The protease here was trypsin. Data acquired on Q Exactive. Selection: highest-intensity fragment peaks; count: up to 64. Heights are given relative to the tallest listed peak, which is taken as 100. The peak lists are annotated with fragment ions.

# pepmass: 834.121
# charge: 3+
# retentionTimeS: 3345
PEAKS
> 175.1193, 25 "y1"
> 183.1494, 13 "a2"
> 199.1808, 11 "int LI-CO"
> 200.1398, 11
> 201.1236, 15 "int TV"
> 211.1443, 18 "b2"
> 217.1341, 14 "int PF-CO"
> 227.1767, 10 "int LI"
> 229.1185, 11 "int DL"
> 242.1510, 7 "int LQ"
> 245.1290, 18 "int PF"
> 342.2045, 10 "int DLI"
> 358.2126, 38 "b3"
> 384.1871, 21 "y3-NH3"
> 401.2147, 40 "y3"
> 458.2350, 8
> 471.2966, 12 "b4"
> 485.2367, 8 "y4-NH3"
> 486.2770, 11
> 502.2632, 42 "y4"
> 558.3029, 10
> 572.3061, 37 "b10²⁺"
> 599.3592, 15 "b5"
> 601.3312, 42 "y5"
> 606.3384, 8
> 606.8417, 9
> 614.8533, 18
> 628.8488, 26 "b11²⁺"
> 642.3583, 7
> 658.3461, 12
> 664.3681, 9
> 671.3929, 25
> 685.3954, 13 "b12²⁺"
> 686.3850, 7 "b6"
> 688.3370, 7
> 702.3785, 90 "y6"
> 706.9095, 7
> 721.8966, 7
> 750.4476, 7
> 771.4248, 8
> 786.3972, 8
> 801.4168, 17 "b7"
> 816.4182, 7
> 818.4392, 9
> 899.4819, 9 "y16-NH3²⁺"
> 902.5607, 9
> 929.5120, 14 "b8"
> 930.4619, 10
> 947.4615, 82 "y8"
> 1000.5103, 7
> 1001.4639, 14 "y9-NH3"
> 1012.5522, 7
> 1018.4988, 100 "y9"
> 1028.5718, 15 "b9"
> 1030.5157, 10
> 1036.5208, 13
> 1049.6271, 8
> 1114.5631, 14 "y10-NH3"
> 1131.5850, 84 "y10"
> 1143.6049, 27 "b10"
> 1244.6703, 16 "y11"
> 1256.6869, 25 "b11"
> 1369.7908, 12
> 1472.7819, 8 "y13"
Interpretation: IPFLQSDKVDLILANMTVTPER
Probability correct: 98%
Alternatives: n/a
Modifications: none
Formula: C112H186N28O34S
Matched intensity: 79%
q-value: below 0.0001
Measured neutral mass: 2499.341 Da
Order not fixed by the main ion series: I1-P2, N15-M16, P20-E21